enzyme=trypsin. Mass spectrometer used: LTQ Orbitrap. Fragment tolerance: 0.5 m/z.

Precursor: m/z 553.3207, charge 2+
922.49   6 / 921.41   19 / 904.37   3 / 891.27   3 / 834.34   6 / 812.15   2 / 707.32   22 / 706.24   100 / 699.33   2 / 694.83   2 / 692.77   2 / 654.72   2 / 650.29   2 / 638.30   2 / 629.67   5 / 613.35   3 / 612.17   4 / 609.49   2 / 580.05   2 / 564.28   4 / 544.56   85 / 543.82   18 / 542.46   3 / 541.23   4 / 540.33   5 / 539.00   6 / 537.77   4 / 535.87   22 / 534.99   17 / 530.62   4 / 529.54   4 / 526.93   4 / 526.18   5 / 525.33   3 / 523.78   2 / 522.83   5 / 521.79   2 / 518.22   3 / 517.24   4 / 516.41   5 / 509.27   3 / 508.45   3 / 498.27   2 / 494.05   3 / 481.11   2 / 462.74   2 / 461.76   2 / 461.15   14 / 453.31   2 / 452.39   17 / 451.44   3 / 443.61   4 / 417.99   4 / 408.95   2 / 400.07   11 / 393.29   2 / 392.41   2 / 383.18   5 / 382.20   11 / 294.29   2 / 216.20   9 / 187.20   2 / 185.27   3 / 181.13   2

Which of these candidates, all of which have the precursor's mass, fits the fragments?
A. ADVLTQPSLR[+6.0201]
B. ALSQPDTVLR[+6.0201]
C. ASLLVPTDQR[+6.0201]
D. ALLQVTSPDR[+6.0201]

ALSQPDTVLR[+6.0201], listed as B. Matching b and y ions: 6 for A, 15 for B, 5 for C and 7 for D.

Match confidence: very high, 99%
Interpreted peaks:
- y6, 706.24
- precursor-H2O 2+, 544.56
- y6 M+1, 707.32
- y8, 921.41
- y8-H2O 2+, 452.39
- y8 2+, 461.15
- b4-H2O, 382.20
- b4, 400.07
- y8 M+1, 922.49
- y7, 834.34
- b6, 612.17
- y8-NH3, 904.37
- y1, 181.13